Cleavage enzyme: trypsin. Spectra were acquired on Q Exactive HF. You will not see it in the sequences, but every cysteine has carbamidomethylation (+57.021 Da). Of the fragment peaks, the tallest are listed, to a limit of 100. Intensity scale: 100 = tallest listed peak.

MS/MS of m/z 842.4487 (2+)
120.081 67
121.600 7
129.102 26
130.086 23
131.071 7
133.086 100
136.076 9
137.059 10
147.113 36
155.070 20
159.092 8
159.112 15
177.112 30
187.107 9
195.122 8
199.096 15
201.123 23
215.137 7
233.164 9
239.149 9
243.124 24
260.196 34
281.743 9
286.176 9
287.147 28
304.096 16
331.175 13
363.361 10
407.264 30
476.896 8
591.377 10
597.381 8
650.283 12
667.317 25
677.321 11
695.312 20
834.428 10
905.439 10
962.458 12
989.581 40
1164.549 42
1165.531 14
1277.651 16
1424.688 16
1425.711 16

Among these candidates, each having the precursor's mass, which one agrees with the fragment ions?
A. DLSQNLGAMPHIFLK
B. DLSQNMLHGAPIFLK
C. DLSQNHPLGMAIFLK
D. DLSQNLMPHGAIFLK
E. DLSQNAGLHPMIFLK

Answer: C

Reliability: 99%
Assignments: 120.081 -> immonium F | 129.102 -> y1-H2O | 130.086 -> y1-NH3 | 147.113 -> y1 | 201.123 -> a2 | 260.196 -> y2 | 407.264 -> y3 | 591.377 -> y5 | 667.317 -> a6 | 695.312 -> b6 | 905.439 -> b8 | 962.458 -> b9 | 989.581 -> y9 | 1164.549 -> b11 | 1277.651 -> b12 | 1424.688 -> b13